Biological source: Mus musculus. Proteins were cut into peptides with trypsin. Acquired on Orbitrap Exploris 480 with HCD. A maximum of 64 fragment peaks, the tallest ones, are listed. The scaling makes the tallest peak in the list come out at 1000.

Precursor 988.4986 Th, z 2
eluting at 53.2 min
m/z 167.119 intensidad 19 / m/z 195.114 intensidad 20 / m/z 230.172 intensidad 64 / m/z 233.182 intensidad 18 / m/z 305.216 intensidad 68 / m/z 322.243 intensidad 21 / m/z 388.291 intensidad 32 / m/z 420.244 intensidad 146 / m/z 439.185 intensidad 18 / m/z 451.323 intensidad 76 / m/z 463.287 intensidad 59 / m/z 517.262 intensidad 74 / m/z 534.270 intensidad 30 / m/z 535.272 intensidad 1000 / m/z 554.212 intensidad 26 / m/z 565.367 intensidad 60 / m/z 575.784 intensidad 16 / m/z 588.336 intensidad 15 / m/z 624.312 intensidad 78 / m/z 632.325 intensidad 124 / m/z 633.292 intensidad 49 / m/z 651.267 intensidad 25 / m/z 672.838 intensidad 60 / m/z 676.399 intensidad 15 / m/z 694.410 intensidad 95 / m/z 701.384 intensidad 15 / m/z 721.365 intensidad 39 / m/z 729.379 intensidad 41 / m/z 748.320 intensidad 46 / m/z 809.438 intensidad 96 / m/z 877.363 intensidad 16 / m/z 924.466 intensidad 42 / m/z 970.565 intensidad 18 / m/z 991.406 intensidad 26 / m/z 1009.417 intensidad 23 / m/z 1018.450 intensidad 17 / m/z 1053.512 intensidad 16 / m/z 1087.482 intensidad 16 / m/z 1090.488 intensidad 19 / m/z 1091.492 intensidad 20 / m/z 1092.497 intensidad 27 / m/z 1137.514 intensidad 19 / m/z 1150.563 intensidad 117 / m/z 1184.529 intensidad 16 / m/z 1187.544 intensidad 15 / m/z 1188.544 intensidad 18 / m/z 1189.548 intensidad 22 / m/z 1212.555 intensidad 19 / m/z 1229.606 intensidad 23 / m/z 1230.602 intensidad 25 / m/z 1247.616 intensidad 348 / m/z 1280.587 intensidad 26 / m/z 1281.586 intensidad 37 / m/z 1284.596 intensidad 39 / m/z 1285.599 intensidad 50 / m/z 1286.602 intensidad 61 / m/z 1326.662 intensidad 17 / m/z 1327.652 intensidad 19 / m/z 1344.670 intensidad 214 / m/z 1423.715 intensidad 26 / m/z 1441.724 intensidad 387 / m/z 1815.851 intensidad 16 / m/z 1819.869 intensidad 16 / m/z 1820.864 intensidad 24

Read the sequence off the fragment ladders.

The precursor appears at m/z 988.4986 with charge 2+; its neutral mass is 1974.983 Da.

In the y series, reading runs from the C-terminus and begins at water plus a proton (19.018):
y1 451.323: +432.305 = K(+304.21)
y2 565.367: +114.044 = N
y3 694.410: +129.043 = E
y4 809.438: +115.028 = D
y5 924.466: +115.028 = D
y6 1053.512: +129.046 = E
y7 1150.563: +97.051 = P
y8 1247.616: +97.053 = P
y9 1344.670: +97.054 = P
y10 1441.724: +97.054 = P
Last y ion to MH+: 534.27 = possibly D + D, after taking off the terminal +304.21

Series: b; read from: N-terminus; start: a proton (1.007):
b1 420.244: +419.237 = D with the terminal +304.21
b2 535.272: +115.028 = D
b3 632.325: +97.053 = P
b4 729.379: +97.054 = P

Sequence matched: (+304.21)-DDPPPPEDDENK(+304.21) (theoretical mass 1974.967 Da).

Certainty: 99%
Labelled peaks:
167.12: int. PP-CO
195.11: int. PP
305.22: cleaved tag
420.24: b1
439.19: int. PPED
451.32: y1
517.26: b2-H2O
535.27: b2
554.21: int. PPEDD
565.37: y2
575.78: y7 2+
624.31: y8 2+
632.33: b3
633.29: int. PPPPED
651.27: int. PPPEDD
672.84: y9 2+
676.40: y3-H2O
694.41: y3
701.38: a4
721.37: y10 2+
729.38: b4
809.44: y4
924.47: y5
1053.51: y6
1150.56: y7
1229.61: y8-H2O
1230.60: y8-H2O isotope
1247.62: y8
1326.66: y9-H2O
1327.65: y9-NH3
1344.67: y9
1423.72: y10-H2O
1441.72: y10